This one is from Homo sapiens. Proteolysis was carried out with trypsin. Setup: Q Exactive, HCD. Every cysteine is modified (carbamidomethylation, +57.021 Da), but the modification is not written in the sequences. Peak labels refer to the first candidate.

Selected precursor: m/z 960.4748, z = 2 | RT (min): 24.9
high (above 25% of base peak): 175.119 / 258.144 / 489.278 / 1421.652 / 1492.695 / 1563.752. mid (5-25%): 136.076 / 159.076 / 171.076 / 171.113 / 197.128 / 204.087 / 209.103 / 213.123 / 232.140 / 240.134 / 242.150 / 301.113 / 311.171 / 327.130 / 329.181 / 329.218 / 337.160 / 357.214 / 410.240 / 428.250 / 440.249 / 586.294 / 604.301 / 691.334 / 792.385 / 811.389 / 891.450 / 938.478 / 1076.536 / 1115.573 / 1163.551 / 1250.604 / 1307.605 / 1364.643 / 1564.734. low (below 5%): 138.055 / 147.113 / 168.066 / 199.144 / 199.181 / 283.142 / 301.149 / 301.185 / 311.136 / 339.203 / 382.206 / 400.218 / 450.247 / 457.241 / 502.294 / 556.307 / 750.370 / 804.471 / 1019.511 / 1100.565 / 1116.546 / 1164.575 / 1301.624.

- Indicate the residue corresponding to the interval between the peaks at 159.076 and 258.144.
  The two peaks differ by 99.068; this matches valine (V), residue mass 99.068.

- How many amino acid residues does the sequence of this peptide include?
  Its length is 22 residues.

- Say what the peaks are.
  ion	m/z
y1 +R	175.119
y2 +G	232.140
y5 +GSI	489.278
y6 +N[Deamidated]	604.301
y7 +S	691.334
y8 +T	792.385
y9 +V	891.450
y10 +Q	1019.511
y11 +G	1076.536
y12 +S	1163.551
y13 +S	1250.604
y14 +G	1307.605
y15 +G	1364.643
y16 +G	1421.652
y17 +A	1492.695
y18 +A	1563.752
b2 +SA	159.076
b3 +V	258.144
b4 +V	357.214
b5 +A	428.250
b7 +AG	556.307
y6-H2O	586.294
b3-H2O	240.134
b4-H2O	339.203
b5-H2O	410.240
a4	329.218
AV internal	171.113
VV internal	199.144
VAA internal	242.150
QVT-H2O internal	311.171
QVT internal	329.181

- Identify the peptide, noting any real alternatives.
  SAVVAAGGGSSGQVTSN[Deamidated]GSIGR (99%)

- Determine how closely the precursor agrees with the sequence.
  The computed m/z is 960.4745; the error is therefore +0.3 ppm.

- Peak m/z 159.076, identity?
  The signal at m/z 159.076 is annotated b2: the first 2 residues (SA), charge 1+.

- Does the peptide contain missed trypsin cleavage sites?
  No missed cleavages.